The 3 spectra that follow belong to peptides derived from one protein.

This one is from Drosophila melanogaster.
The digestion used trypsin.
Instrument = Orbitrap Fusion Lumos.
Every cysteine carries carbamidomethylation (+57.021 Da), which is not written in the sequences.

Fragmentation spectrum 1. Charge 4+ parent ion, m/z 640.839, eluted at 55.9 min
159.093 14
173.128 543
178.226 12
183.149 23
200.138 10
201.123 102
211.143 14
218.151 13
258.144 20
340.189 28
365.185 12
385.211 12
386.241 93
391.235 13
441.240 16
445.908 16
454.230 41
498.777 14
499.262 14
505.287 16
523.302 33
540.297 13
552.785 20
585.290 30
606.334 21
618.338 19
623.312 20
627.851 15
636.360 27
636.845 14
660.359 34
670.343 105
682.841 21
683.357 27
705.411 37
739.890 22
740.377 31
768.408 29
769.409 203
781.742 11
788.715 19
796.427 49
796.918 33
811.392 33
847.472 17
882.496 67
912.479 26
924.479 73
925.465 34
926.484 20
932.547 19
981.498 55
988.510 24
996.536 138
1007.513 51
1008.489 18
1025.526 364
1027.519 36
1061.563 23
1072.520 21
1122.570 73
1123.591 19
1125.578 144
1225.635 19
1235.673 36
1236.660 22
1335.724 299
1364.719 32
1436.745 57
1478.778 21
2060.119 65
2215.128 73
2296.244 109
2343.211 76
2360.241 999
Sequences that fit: {"SLGGWQRPEITPLENLVM[Oxidation]HPAAK": "confident"}
Peak annotations: 2360.241 = y21, 173.128 = a2, 1335.724 = y12, 769.409 = y7, 1125.578 = y10, 996.536 = y9, 2296.244 = y21-CH4SO, 670.343 = y6, 201.123 = b2, 386.241 = y4, 2343.211 = b21, 882.496 = y8, 2060.119 = y18, 1436.745 = y13, 454.230 = int(PLEN), 705.411 = y7-CH4SO, 523.302 = y5, 768.408 = y20^3, 340.189 = int(PEI), 258.144 = b3, 1225.635 = b11, 1123.591 = y19^2, 441.240 = int(PEIT), 445.908 = y12^3, 498.777 = y9^2, 159.093 = Imm-W, 218.151 = y2, 385.211 = y7^2, 781.742 = b21^3, 200.138 = y2-H2O

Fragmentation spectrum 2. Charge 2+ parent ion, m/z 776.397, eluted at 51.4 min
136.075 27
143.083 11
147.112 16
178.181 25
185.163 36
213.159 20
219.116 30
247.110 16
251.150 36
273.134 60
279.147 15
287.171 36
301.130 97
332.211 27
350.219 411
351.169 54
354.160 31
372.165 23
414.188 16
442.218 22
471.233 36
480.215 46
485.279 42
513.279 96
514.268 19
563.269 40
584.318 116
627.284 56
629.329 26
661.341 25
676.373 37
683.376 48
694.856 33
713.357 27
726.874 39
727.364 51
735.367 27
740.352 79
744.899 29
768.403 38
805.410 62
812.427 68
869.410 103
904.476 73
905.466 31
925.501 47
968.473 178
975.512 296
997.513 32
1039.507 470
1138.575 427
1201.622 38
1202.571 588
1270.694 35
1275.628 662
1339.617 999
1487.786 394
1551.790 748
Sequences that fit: {"VLHYAVELFEGM[Oxidation]K": "confident"}
Peak annotations: 1339.617 = y11, 1551.790 = precursor, 1275.628 = y11-CH4SO, 1202.571 = y10, 1039.507 = y9, 1138.575 = y10-CH4SO, 350.219 = b3, 975.512 = y9-CH4SO, 968.473 = y8, 584.318 = b5, 869.410 = y7, 301.130 = int(HY), 513.279 = b4, 740.352 = y6, 904.476 = y8-CH4SO, 812.427 = b7, 805.410 = y7-CH4SO, 273.134 = int(HY-CO), 627.284 = y5, 351.169 = y3, 683.376 = b6, 925.501 = b8, 480.215 = y4, 726.874 = y12^2, 1201.622 = b10, 287.171 = y3-CH4SO, 471.233 = int(HYAV), 185.163 = a2, 251.150 = int(LH), 136.075 = Imm-Y, 332.211 = b3-H2O, 372.165 = int(HYA), 213.159 = b2, 147.112 = y1

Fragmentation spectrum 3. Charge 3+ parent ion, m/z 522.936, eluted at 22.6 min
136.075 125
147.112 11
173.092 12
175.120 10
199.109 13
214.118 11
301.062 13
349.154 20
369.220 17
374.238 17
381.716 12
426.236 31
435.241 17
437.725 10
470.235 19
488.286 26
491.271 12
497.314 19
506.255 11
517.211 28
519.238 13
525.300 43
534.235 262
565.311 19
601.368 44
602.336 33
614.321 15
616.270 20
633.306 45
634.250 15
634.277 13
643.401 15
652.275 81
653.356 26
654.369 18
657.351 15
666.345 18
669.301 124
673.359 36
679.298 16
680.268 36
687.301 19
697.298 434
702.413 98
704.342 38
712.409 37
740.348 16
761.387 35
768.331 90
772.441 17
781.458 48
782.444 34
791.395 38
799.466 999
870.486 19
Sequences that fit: {"KM[Oxidation]GSNYAPTINVQK": "confident"}
Peak annotations: 799.466 = y7, 697.298 = b6, 534.235 = b5, 136.075 = Imm-Y, 669.301 = a6, 702.413 = y6, 768.331 = b7, 781.458 = y7-H2O, 601.368 = y5, 525.300 = int(PTINV), 680.268 = b6-NH3, 782.444 = y7-NH3, 426.236 = int(PTIN), 517.211 = b5-NH3, 488.286 = y4, 349.154 = b6^2, 470.235 = b5-CH4SO, 565.311 = y10-H2O^2, 374.238 = y3, 679.298 = b6-H2O, 199.109 = int(PT), 214.118 = int(NV), 147.112 = y1

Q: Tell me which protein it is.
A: Branched-chain-amino-acid aminotransferase (Bcat, Q9VYD5).

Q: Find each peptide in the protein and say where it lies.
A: SLGGWQRPEITPLENLVMHPAAK (121-143), VLHYAVELFEGMK (144-156), KMGSNYAPTINVQK (279-292).

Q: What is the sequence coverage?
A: That is 50 of 443 residues, so 11%.